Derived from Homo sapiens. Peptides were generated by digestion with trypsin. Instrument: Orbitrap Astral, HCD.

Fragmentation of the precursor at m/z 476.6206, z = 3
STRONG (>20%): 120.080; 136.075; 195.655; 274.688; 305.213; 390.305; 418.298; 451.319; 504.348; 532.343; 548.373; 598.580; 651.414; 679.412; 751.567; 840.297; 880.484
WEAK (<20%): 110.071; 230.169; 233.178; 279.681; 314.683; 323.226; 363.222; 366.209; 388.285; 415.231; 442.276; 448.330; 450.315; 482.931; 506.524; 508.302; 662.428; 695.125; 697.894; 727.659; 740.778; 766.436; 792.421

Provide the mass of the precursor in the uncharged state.
Mass (neutral) 1426.840 Da, computed as (m/z − 1.00728) × 3.

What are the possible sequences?
[+304.2071]-INFSNPK[+304.2071] (99%)

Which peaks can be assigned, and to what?
- 120.080: immonium F
- 274.688: y2++
- 305.213: tag ion
- 390.305: a1
- 418.298: b1
- 451.319: y1
- 504.348: a2
- 532.343: b2
- 548.373: y2
- 651.414: a3
- 662.428: y3
- 679.412: b3
- 766.436: b4
- 880.484: b5

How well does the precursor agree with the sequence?
The mass error is -2.1 ppm, as the calculated m/z is 476.6216.

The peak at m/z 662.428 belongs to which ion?
The peak at m/z 662.428 is assigned to y3, which represents the last 3 residues (NPK), charge 1+.